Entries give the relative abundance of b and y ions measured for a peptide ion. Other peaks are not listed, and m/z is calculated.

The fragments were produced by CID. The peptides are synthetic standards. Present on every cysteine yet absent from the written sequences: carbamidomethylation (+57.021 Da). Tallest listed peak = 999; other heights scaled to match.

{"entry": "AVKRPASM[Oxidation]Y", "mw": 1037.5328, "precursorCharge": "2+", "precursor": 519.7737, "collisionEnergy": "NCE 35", "mass_to_charge": [171.113,182.081,299.208,312.203,329.117,416.149,429.237,434.721,455.309,484.255,487.186,584.238,623.399,710.431,740.340,857.466,868.435], "relInt": [37,285,28,52,178,143,999,886,408,434,91,566,403,250,539,36,667], "ion": ["b(2)","y(1)","b(3)","b(6)^2+","y(2)","y(3)","b(8)^2+","y(7)^2+","b(4)","y(8)^2+","y(4)","y(5)","b(6)","b(7)","y(6)","b(8)","y(7)"]}

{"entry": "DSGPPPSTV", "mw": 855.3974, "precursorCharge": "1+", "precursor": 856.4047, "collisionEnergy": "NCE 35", "mass_to_charge": [306.166,357.140,403.219,454.193,500.271,551.246,597.324,638.278,654.346,739.326,741.378], "relInt": [1,7,25,40,270,14,999,157,729,390,34], "ion": ["y(3)","b(4)","y(4)","b(5)","y(5)","b(6)","y(6)","b(7)","y(7)","b(8)","y(8)"]}

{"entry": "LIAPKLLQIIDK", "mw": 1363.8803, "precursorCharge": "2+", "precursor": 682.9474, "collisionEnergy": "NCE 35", "mass_to_charge": [227.175,262.140,298.213,365.229,375.224,375.268,395.265,439.297,485.818,488.308,495.839,523.360,534.345,552.381,569.863,616.366,626.405,636.444,729.451,749.528,842.535,877.587,970.630,990.671,1067.682,1103.755,1138.719,1218.782,1251.803], "relInt": [93,72,45,2,65,65,3,9,165,56,11,63,849,19,999,71,111,47,167,32,250,105,59,83,503,81,208,95,4], "ion": ["b(2)","y(2)","b(3)","y(6)^2+","y(3)","b(7)^2+","b(4)","b(8)^2+","y(8)^2+","y(4)","b(9)^2+","b(5)","y(9)^2+","b(10)^2+","y(10)^2+","y(5)","y(11)^2+","b(6)","y(6)","b(7)","y(7)","b(8)","y(8)","b(9)","y(9)","b(10)","y(10)","b(11)","y(11)"]}

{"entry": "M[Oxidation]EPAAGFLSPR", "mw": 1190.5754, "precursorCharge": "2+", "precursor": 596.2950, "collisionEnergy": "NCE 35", "mass_to_charge": [175.119,272.172,277.085,310.182,359.204,374.138,374.211,445.175,458.256,472.288,516.212,522.777,573.234,619.356,676.378,720.302,747.415,818.452,833.386,915.505,920.418,1017.471,1044.547], "relInt": [5,76,185,5,153,9,9,41,380,71,120,7,25,38,229,48,89,29,118,999,80,7,9], "ion": ["y(1)","y(2)","b(2)","y(5)^2+","y(3)","b(3)","y(7)^2+","b(4)","y(9)^2+","y(4)","b(5)","y(10)^2+","b(6)","y(5)","y(6)","b(7)","y(7)","y(8)","b(8)","y(9)","b(9)","b(10)","y(10)"]}

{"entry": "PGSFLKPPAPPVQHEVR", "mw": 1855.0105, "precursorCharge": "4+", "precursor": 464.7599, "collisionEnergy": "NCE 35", "mass_to_charge": [155.081,175.119,223.454,242.114,256.477,270.648,274.187,288.828,315.684,321.179,334.677,344.858,364.211,377.209,384.212,389.182,403.230,409.560,412.737,432.738,448.255,452.258,481.264,485.270,489.953,496.782,502.266,516.783,528.284,538.975,540.289,545.308,561.307,565.309,567.986,586.993,594.842,613.836,630.361,658.872,668.347,677.883,727.401,727.414,767.416,807.959,824.466,864.469,879.986,895.504,961.521,992.556,1032.558,1188.678], "relInt": [8,8,1,20,1,19,42,1,8,17,7,30,70,31,2,34,28,999,10,15,86,20,248,25,9,31,91,22,23,23,68,13,7,168,98,151,33,348,130,15,28,8,4,4,7,1,1,13,1,5,7,1,1,1], "ion": ["b(2)","y(1)","y(5)^3+","b(3)","y(6)^3+","y(4)^2+","y(2)","y(7)^3+","b(6)^2+","y(8)^3+","y(5)^2+","y(9)^3+","b(7)^2+","y(10)^3+","y(6)^2+","b(4)","y(3)","y(11)^3+","b(8)^2+","y(7)^2+","b(9)^2+","y(12)^3+","y(8)^2+","b(14)^3+","y(13)^3+","b(10)^2+","b(5)","y(9)^2+","b(15)^3+","y(14)^3+","y(4)","b(11)^2+","b(16)^3+","y(10)^2+","y(15)^3+","y(16)^3+","b(12)^2+","y(11)^2+","b(6)","b(13)^2+","y(5)","y(12)^2+","b(14)^2+","b(7)","y(6)","y(14)^2+","b(8)","y(7)","y(16)^2+","b(9)","y(8)","b(10)","y(9)","b(12)"]}

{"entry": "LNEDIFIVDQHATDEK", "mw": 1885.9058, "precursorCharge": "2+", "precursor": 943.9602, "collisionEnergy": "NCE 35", "mass_to_charge": [276.155,357.177,391.182,472.204,472.209,492.230,521.744,563.267,578.286,585.288,651.820,662.830,698.349,700.326,708.362,732.356,765.875,806.386,828.385,830.397,845.440,870.907,887.418,944.509,1042.480,1059.536,1155.564,1187.594,1302.632,1324.653,1395.690,1415.717,1496.738,1530.743,1611.765,1659.786,1740.807,1773.829], "relInt": [44,30,49,166,166,137,6,176,12,155,34,3,52,277,98,219,124,17,533,250,198,38,88,2,999,140,589,40,837,113,135,133,57,49,341,17,61,1], "ion": ["y(2)","b(3)","y(3)","b(4)","y(8)^2+","y(4)","y(9)^2+","y(5)","y(10)^2+","b(5)","y(11)^2+","b(11)^2+","b(12)^2+","y(6)","y(12)^2+","b(6)","y(13)^2+","b(14)^2+","y(7)","y(14)^2+","b(7)","b(15)^2+","y(15)^2+","b(8)","y(9)","b(9)","y(10)","b(10)","y(11)","b(11)","b(12)","y(12)","b(13)","y(13)","b(14)","y(14)","b(15)","y(15)"]}

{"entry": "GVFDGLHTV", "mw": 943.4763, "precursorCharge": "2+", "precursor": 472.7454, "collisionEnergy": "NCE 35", "mass_to_charge": [157.097,219.134,235.142,263.653,304.166,321.166,356.193,363.682,394.701,414.206,419.193,444.235,476.214,526.298,589.298,641.325,726.357,788.394,827.405], "relInt": [163,37,5,4,115,1,223,3,999,35,142,28,1,262,155,367,52,951,30], "ion": ["b(2)","y(2)","y(4)^2+","y(5)^2+","b(3)","y(6)^2+","y(3)","b(7)^2+","y(7)^2+","b(8)^2+","b(4)","y(8)^2+","b(5)","y(5)","b(6)","y(6)","b(7)","y(7)","b(8)"]}